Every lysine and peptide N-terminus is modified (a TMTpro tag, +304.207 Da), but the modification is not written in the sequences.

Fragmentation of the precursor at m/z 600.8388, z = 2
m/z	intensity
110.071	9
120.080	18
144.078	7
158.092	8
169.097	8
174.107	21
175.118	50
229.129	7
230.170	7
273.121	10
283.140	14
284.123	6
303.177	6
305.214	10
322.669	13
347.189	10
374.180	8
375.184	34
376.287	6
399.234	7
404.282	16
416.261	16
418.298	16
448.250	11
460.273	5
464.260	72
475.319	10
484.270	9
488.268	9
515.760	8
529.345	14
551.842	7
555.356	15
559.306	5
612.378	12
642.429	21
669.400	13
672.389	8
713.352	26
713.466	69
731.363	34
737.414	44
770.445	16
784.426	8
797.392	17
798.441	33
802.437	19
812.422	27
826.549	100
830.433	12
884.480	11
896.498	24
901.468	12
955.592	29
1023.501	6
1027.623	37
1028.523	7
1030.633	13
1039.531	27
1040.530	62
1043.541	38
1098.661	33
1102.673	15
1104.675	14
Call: VAFDFAAR, probability 99%
Modified residues: only the fixed ones
Calculated mass: 1199.6623 Da
Precursor error: +0.6 ppm
Intensity explained: 21%
Bond coverage: 5 of 7
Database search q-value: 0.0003
Protein's organism: Mus musculus
Observed mass: 1199.663 Da
Order not shown by the fragments: F3-D4
Peak identities: 175.12 = y1 | 464.26 = y4 | 797.39 = y7 | 404.28 = b1 | 475.32 = b2 | 737.41 = b4 | 884.48 = b5 | 158.09 = y1-NH3 | 229.13 = y2-NH3 | 376.29 = a1 | 120.08 = immonium F | 305.21 = cleaved tag

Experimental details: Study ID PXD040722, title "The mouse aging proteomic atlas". The biological material was derived from Mus musculus. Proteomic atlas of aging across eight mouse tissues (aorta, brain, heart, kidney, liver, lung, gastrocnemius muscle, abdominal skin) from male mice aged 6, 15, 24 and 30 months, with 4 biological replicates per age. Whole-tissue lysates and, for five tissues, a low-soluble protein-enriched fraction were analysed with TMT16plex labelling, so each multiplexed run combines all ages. Sample details: strain: C57BL/6J; genotype: wild type; mixed in run: ages 6, 15, 24 and 30 months. Protease: trypsin. These spectra were measured on Orbitrap Fusion Lumos.